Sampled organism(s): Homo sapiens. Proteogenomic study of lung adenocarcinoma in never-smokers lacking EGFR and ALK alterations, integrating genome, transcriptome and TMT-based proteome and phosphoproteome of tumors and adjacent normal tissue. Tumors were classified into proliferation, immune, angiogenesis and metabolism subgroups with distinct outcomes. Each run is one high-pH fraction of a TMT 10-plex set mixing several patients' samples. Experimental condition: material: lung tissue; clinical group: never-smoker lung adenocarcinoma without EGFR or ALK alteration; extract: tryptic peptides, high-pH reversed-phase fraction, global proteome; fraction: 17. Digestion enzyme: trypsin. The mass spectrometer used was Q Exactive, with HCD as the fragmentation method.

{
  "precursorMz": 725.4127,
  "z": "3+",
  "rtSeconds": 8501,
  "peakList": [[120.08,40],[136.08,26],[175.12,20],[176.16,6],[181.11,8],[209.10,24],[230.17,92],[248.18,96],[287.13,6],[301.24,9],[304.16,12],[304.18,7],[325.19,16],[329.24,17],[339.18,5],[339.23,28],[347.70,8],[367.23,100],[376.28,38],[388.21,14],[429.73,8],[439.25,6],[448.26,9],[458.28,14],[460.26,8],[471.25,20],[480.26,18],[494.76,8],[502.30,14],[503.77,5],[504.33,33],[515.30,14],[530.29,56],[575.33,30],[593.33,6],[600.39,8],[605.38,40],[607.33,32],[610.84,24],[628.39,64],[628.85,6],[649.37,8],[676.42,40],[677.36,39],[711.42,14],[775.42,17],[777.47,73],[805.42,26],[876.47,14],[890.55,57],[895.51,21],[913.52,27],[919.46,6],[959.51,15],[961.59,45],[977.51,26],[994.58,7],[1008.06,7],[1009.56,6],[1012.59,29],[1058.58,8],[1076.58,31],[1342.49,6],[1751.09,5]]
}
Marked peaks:
ion	m/z
tag ion	230.17
a1	301.24
b1	329.24
y1	376.28
b2	458.28
y2	504.33
b3	515.30
a4	600.39
y3	605.38
b9++	607.33
b4	628.39
y4	676.42
b5-CH4SO	711.42
b5	775.42
y5	777.47
b6	876.47
y6	890.55
b7-CH4SO	913.52
b7-H2O	959.51
y7	961.59
b7	977.51
b8-CH4SO	1012.59
b8-H2O	1058.58
b8	1076.58
Likeliest peptide: [TMT6plex]-VEGLM[Oxidation]TTVHAITATQK[TMT6plex]
P(correct): 99%
PTMs: a TMT 6/10/11-plex tag on the N-terminus, oxidation on M5 and a TMT 6/10/11-plex tag on K16 | Molecular formula: C89[13C]8H166N22[15N]2O29S | Calculated monoisotopic mass: 2173.2182 Da | Share of listed intensity explained: 50% | Backbone bonds with an ion: 15 of 15 | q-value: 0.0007 | Taxon: Homo sapiens | Neutral mass: 2173.216 Da | Order taken from the database: none